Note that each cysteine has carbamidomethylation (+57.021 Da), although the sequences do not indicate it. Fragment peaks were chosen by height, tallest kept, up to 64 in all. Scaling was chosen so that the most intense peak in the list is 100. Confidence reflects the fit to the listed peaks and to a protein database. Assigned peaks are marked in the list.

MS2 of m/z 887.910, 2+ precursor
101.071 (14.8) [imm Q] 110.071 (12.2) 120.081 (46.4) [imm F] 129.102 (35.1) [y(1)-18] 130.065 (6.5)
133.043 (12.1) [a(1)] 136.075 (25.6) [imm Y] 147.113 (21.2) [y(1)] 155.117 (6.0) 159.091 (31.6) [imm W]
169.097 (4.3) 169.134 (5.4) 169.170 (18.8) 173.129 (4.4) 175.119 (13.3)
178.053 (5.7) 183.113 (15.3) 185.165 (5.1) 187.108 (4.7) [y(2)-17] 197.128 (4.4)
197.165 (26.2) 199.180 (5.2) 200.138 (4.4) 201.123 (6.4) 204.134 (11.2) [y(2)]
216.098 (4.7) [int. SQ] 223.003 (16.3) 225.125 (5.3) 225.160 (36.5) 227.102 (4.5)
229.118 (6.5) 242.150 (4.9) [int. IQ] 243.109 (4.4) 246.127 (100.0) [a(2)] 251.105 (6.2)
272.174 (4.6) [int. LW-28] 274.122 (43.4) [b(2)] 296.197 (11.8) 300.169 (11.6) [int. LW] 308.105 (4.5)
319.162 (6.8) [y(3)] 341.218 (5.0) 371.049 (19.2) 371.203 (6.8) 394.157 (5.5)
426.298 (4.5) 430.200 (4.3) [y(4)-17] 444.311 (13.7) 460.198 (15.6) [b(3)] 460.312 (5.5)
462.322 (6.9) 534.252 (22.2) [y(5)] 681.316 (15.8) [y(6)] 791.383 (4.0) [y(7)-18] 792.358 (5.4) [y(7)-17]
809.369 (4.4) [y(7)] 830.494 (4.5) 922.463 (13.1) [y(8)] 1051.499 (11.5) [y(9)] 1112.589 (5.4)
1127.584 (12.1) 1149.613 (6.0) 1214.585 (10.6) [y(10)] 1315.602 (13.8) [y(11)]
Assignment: CLWTYEIQFSQDGK (prob. 0.99)
PTMs: only the fixed ones | Molecular formula: C80H115N19O25S | Calculated monoisotopic mass: 1773.8032 Da | Explained intensity: 60% | Bond coverage: 11 of 13 | Source protein: Alpha-L-iduronidase (IDUA, P35475) | Organism: Homo sapiens

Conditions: Biological source: Homo sapiens. The proteins were cleaved with trypsin. The method of fragmentation was HCD.